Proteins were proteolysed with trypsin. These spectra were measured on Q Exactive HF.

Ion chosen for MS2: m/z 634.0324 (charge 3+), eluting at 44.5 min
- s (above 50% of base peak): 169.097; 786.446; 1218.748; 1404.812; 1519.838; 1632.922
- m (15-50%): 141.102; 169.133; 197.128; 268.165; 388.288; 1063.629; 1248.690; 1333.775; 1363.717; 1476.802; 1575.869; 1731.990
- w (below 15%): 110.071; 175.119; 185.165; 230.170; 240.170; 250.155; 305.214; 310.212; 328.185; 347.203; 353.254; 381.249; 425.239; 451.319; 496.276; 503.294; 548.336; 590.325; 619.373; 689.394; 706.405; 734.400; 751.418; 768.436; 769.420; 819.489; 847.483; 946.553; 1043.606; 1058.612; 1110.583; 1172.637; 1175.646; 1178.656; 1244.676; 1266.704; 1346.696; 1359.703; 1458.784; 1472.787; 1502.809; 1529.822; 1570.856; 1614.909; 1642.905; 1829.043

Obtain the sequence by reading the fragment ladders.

The precursor's neutral mass is 1899.075 Da, given m/z 634.0324 and charge 3+.

The y series is read from the C-terminus and starts from water plus a proton (19.018):
y1 175.119: +156.101 = R
y? 503.294: +328.175 = an unassigned stretch
y? 590.325: +87.031 = S
y? 689.394: +99.069 = V
y? 786.446: +97.052 = P
y? 1218.748: +432.302 = K(+304.21)
y? 1333.775: +115.027 = D
y? 1404.812: +71.037 = A
y? 1519.838: +115.026 = D
y? 1632.922: +113.084 = L/I
y? 1731.990: +99.068 = V
y? 1829.043: +97.053 = P
Taking the last y ion from MH+ leaves 71.04 = A

Start at 1.007 (a proton) and follow the b series from the N-terminus:
b2 169.097: +168.090 = a gap consistent with A + P
b3 268.165: +99.068 = V
b4 381.249: +113.084 = L/I
b5 496.276: +115.027 = D

Sequence with mass gaps: APVLDADK[TMTpro]PVS[328.175]R. L is written for L/I.

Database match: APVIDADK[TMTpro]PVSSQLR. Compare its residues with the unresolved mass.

SQL weighs 328.175, for the gap of 328.175.
The peptide's calculated mass is 1899.075 Da.

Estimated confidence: very high, 99%
Fragment matches:
141.102	a2
169.097	b2
169.133	internal PV-CO
175.119	y1
197.128	internal PV
240.170	a3
250.155	b3-H2O
268.165	b3
305.214	whole tag
310.212	internal PVI
328.185	internal VID
353.254	a4
381.249	b4
425.239	internal PVID
496.276	b5
503.294	y4
548.336	internal DK[TMTpro]
590.325	y5
619.373	internal ADK[TMTpro]
689.394	y6
734.400	b12-NH3++
751.418	y11-H2O++
768.436	y7-H2O
769.420	y7-NH3
786.446	y7
1218.748	y8
1333.775	y9
1404.812	y10
1502.809	y11-NH3
1519.838	y11
1614.909	y12-H2O
1632.922	y12
1731.990	y13
1829.043	y14